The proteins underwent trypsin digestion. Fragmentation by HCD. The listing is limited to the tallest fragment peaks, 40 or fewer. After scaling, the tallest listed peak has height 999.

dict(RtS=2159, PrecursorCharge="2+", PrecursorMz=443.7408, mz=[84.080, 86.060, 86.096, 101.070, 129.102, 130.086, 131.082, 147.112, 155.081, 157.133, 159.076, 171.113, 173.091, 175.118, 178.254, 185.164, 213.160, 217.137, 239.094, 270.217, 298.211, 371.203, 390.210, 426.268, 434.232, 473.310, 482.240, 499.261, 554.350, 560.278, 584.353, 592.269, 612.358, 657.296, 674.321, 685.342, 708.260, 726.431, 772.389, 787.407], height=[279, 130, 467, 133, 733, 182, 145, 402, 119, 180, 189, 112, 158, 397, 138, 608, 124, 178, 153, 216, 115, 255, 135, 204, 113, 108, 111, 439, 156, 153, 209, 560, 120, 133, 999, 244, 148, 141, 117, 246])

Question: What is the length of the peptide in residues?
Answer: It contains 7 residues.

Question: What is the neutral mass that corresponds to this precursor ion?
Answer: 885.467 Da, which is the difference m/z − 1.00728 multiplied by 2.

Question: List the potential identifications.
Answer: VINQQER [fairly confident]

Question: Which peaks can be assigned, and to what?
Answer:
- 86.10: L/I immonium
- 101.07: Q immonium
- 175.12: y1
- 185.16: a2
- 213.16: b2
- 560.28: y4
- 657.30: y5-NH3
- 674.32: y5
- 787.41: y6

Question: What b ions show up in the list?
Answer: b2.

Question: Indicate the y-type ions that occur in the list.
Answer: y1, y4, y5 and y6.

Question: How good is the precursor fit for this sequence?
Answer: The calculated m/z is 443.7407, so the error is +0.2 ppm.